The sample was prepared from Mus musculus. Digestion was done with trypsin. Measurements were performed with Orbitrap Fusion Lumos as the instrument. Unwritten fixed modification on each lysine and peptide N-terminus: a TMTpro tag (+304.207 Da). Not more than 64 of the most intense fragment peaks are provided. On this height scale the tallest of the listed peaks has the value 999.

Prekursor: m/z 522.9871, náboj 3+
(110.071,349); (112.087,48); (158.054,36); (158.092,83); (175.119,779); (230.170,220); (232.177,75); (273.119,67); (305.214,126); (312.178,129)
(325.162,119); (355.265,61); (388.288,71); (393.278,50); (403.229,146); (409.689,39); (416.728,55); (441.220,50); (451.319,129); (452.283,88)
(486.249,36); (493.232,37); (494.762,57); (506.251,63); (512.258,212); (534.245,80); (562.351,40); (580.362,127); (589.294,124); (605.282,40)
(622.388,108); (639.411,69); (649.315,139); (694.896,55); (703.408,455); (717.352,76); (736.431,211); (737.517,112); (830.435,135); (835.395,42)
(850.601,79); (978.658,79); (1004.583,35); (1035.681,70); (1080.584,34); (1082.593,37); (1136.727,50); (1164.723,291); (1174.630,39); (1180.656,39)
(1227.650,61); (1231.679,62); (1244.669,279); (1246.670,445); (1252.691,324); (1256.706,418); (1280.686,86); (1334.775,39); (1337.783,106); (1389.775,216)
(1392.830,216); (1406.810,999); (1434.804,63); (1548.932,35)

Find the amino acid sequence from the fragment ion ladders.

A neutral mass of 1565.939 Da follows from the precursor at m/z 522.9871 with charge 3+.

With water plus a proton (19.018) as the starting point, the y ladder from the C-terminus reads:
y1 175.119: +156.101 = R
y3 403.229: +228.110 = possibly D + L/I, or E + V, or M + P
y? 589.294: +186.065 = possibly W, or A + D, or E + G
y? 717.352: +128.058 = Q
y? 830.435: +113.083 = L/I
From the last y ion to the intact peptide (MH+): 736.51 = K(+304.21) with the terminal +304.21

b ladder, starting at 1.007 for a proton, read from the N-terminus:
b1 737.517: +736.510 = K(+304.21) with the terminal +304.21
b2 850.601: +113.084 = L/I
b3 978.658: +128.057 = Q
b4 1035.681: +57.023 = G
b5 1164.723: +129.042 = E
b7 1392.830: +228.107 = possibly D + L/I, or E + V, or M + P
Step from the last b ion to MH+ less water: 156.11 = R

Reading, N- to C-terminus: KLQGE[228.107 Da]R (unresolved stretches are given as masses). Mass does not tell L from I, so L stands for either.

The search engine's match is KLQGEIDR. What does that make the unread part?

ID accounts for the 228.107 gap (calc. 228.111).
Peptide mass: 1565.939 Da (calculated).

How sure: very high
Labelled peaks:
mz,ion
112.087,immonium R-NH3
158.092,y1-NH3
175.119,y1
273.119,y2-NH3
305.214,whole tag
403.229,y3
589.294,y5
639.411,b6++
717.352,y6
737.517,b1
830.435,y7
850.601,b2
978.658,b3
1035.681,b4
1136.727,a5
1164.723,b5
1392.830,b7